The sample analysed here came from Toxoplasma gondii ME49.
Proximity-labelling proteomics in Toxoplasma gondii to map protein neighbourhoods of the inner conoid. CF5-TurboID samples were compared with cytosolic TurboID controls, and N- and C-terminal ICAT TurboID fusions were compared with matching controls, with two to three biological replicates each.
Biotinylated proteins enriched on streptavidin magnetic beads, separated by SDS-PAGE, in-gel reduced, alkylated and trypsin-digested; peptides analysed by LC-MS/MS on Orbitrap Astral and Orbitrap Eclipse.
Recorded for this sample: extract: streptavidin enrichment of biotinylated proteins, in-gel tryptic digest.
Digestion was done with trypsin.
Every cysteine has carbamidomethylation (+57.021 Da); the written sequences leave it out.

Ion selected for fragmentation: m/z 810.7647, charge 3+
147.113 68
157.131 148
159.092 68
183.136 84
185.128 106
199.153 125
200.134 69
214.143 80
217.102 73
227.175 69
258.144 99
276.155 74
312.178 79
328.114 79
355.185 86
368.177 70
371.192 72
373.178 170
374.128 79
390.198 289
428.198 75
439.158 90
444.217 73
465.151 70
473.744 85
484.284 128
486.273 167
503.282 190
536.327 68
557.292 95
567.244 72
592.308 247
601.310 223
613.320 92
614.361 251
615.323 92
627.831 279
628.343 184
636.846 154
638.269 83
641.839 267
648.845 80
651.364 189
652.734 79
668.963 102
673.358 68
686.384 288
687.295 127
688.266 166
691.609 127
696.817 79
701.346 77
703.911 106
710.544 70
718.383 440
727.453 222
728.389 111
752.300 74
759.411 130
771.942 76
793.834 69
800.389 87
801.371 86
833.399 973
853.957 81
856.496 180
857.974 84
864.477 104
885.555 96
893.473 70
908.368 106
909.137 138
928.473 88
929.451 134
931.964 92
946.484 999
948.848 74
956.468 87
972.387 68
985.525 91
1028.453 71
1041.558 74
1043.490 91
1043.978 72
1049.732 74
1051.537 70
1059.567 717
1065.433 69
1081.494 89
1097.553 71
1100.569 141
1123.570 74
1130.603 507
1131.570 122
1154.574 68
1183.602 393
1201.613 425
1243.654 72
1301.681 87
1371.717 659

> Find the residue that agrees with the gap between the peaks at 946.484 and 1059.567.
Spacing 113.083 -> leucine or isoleucine (L/I), residue mass 113.084.

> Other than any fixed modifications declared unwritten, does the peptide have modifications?
Modifications to report: none.

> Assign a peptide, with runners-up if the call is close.
KLMQLLEEDTVAILDSQLNEK (very high)

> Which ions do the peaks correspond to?
y8 (946.484) | y7 (833.399) | y9 (1059.567) | b12 (1371.717) | y10 (1130.603) | b10 (1201.613) | b10-H2O (1183.602) | y3 (390.198) | b11-H2O^2 (641.839) | b10-H2O^2 (592.308) | b10^2 (601.310) | b6 (727.453) | y4 (503.282) | b7 (856.496) | internal LMQL (486.273) | b9 (1100.569) | y8-NH3 (929.451) | internal AI (185.128) | y2-H2O (258.144) | y10-NH3^2 (557.292) | y8-H2O (928.473) | y8^2 (473.744) | y6-NH3 (701.346) | y2 (276.155) | y9-H2O (1041.558) | internal LL (227.175) | y1 (147.113)

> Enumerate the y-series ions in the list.
y1, y2, y3, y4, y7, y8, y9 and y10.

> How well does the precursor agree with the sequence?
The computed m/z is 810.7647; the error is therefore 0.0 ppm.